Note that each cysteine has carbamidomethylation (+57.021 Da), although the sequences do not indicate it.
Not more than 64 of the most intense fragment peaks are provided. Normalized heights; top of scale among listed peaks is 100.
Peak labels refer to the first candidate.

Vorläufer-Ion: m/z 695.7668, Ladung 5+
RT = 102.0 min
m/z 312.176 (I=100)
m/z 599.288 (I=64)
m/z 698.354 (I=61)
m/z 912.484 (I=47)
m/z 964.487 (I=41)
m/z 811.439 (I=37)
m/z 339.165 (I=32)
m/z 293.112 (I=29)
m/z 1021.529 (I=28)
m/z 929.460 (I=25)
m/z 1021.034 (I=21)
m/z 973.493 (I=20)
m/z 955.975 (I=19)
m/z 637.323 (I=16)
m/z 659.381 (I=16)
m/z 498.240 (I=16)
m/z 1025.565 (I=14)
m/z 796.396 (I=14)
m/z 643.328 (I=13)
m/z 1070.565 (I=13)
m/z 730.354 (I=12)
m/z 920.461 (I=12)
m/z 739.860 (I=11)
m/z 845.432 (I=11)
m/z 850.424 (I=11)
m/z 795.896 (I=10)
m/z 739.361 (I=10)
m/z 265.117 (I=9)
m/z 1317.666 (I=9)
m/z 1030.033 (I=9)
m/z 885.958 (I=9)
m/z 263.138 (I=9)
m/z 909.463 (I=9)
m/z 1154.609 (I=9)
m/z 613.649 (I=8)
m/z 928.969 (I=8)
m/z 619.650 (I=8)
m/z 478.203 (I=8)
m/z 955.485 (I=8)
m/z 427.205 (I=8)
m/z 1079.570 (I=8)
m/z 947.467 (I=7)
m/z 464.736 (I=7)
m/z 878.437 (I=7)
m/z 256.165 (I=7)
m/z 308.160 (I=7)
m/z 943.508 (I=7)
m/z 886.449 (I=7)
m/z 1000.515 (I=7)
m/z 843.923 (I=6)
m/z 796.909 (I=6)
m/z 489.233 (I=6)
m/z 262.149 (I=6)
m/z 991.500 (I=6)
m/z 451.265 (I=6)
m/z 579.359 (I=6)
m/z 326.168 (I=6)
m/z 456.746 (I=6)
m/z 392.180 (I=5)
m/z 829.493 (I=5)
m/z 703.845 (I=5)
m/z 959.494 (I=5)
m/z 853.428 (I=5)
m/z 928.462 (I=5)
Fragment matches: y2 at 312.176, y3 at 427.205, y4 at 498.240, y5 at 599.288, y6 at 698.354, y7 at 811.439, y8 at 912.484, y8^2+ at 456.746, y9 at 1025.565, y10 at 1154.609, y11 at 1317.666, b18^2+ at 973.493, b19^2+ at 1030.033, b20^2+ at 1079.570, b3-NH3 at 339.165, b4-H2O at 451.265, b8-H2O at 928.462, b8-H2O^2+ at 464.736, b15-NH3^2+ at 850.424, b17-H2O^2+ at 928.969, b18-H2O^2+ at 964.487, b19-H2O^2+ at 1021.034, b19-NH3^2+ at 1021.529, b20-H2O^2+ at 1070.565, int(LAA) at 256.165, int(VY) at 263.138, int(YE-CO) at 265.117, int(YE) at 293.112, int(VYE) at 392.180, int(PHQD) at 478.203
Putative peptide: QLNLPHQDPADRFLAASAIVYELTLVTADHR - 90%
Mods: none; Chemical formula: C155H244N44O47; Monoisotopic mass: 3473.8056 Da; Share of listed intensity explained: 67%; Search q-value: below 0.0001; From protein: PIN domain-containing protein (NITMOv2_4423, A0A0K2GIK8); Protein positions: 88-118; Protein's organism: Nitrospira moscoviensis; Observed mass: 3473.798 Da; Stretches of unproven order: Q1-A18, H30-R31

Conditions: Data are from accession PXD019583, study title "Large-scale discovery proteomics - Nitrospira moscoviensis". Material from Nitrospira moscoviensis was analysed. Conditions of this sample: run type: fraction series; strain: M-1; genome: NZ_CP011801.1; material: cells; medium: NOB mineral salts medium with nitrite; setting: membrane bioreactor, steady state; extract: soluble protein fraction, high pH reversed-phase fractionated; fraction: high pH fraction 8. The sample was digested using trypsin. Acquisition instrument: Q Exactive.